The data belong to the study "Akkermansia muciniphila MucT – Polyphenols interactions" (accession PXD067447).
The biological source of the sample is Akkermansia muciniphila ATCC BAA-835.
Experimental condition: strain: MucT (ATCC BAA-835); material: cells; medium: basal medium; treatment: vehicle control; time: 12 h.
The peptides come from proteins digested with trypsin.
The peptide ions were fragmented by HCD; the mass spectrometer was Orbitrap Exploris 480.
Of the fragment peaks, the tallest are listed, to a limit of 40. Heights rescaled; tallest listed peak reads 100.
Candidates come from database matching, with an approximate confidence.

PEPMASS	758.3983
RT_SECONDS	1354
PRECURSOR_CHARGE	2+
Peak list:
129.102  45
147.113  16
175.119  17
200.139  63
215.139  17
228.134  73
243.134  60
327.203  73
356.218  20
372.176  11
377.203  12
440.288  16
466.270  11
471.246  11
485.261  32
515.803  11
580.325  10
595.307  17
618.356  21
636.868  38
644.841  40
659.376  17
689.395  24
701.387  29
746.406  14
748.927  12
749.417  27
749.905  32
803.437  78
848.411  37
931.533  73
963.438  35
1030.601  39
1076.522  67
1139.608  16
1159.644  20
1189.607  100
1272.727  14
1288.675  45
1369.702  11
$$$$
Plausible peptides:
* NLVIIDAREDTEK	0.90
Modified residues: none
Chemical formula: C64H110N18O24
Theoretical neutral mass: 1514.7940 Da
Precursor error: -7.9 ppm
Intensity explained: 53%
Cleavages seen: 8 of 12
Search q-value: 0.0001
Species: Akkermansia muciniphila
Observed mass: 1514.782 Da
Stretches of unproven order: A7-D10, T11-E12
Peaks accounted for:
129.102 y1-H2O
147.113 y1
200.139 a2
228.134 b2
327.203 b3
377.203 y3
440.288 b4
595.307 y10^2
644.841 y11^2
701.387 y12^2
848.411 y7
963.438 y8
1076.522 y9
1139.608 b10
1189.607 y10
1288.675 y11
1369.702 b12